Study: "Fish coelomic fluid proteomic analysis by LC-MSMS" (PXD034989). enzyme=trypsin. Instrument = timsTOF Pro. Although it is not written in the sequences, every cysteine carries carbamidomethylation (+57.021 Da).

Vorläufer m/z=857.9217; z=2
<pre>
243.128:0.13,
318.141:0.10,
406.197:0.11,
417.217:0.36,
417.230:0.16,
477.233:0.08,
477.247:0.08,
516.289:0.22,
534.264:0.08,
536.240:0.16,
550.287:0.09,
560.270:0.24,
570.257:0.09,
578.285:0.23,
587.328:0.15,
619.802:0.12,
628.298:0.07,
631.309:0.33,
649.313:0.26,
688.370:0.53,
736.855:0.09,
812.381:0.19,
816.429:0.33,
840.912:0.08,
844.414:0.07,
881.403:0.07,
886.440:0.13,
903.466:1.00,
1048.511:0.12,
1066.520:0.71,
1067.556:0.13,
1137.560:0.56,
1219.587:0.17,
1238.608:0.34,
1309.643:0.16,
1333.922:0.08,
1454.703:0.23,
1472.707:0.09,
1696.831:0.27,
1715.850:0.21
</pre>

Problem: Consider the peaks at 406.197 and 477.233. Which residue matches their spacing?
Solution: Gap: 71.036 | Match: alanine (A) | Residue mass: 71.037

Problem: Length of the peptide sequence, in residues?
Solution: Length: 16 residues.

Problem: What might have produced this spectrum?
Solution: IEYATAYSQTAVGGQR 99%

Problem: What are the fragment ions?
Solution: b3 at 406.197; y4 at 417.217; b4 at 477.233; y5 at 516.289; a5 at 550.287; b5-H2O at 560.270; b5 at 578.285; y6 at 587.328; y12 2+ at 619.802; b6-H2O at 631.309; b6 at 649.313; y7 at 688.370; y14 2+ at 736.855; b7 at 812.381; y8 at 816.429; b8-H2O at 881.403; y9-NH3 at 886.440; y9 at 903.466; y10-H2O at 1048.511; y10 at 1066.520; y11 at 1137.560; y12 at 1238.608; y13 at 1309.643; y14-H2O at 1454.703; y14 at 1472.707

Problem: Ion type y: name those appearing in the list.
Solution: y4, y5, y6, y7, y8, y9, y10, y11, y12, y13 and y14.

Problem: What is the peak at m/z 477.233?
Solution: The signal at m/z 477.233 is annotated b4: the first 4 residues (IEYA), charge 1+.

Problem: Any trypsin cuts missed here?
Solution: None present.